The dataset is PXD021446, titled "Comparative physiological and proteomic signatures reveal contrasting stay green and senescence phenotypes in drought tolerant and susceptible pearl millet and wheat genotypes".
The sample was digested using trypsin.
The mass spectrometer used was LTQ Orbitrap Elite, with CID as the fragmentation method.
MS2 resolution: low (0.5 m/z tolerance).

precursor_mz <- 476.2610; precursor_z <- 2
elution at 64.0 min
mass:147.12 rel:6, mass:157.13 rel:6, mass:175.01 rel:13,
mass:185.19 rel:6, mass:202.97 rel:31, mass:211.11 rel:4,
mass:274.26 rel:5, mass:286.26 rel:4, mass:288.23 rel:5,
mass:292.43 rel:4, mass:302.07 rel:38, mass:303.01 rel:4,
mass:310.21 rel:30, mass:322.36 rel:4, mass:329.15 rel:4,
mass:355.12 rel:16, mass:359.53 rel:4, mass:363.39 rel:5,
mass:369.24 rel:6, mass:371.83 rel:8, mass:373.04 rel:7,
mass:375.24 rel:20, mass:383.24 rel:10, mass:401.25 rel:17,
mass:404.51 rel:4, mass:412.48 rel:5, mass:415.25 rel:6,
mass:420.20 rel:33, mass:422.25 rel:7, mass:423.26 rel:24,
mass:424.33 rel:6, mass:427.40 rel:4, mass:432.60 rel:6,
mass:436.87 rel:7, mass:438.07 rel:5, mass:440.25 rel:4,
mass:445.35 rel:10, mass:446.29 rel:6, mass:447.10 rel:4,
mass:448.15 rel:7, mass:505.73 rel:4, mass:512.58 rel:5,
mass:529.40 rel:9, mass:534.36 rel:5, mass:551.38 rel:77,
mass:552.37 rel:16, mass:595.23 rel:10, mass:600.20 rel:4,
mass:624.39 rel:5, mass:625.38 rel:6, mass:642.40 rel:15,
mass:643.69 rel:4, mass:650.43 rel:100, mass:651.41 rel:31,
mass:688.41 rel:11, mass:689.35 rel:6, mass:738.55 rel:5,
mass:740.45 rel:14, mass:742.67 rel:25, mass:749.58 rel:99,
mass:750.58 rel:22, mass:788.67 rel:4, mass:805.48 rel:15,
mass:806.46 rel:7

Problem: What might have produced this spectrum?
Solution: SDVVQLYK
Estimated confidence: 0.99
Lower-ranked matches: none in contention

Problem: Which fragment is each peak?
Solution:
mz,ion
147.12,y1
175.01,a2
185.19,b2-H2O
202.97,b2
274.26,a3
302.07,b3
310.21,y2
375.24,y6(2+)
383.24,b4-H2O
401.25,b4
423.26,y3
424.33,y3 M+1
529.40,b5
534.36,y4-NH3
551.38,y4
552.37,y4 M+1
624.39,b6-H2O
625.38,b6-NH3
642.40,b6
650.43,y5
651.41,y5 M+1
749.58,y6
750.58,y6 M+1
805.48,b7
806.46,b7 M+1

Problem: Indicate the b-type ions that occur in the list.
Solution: b2, b3, b4, b5, b6 and b7.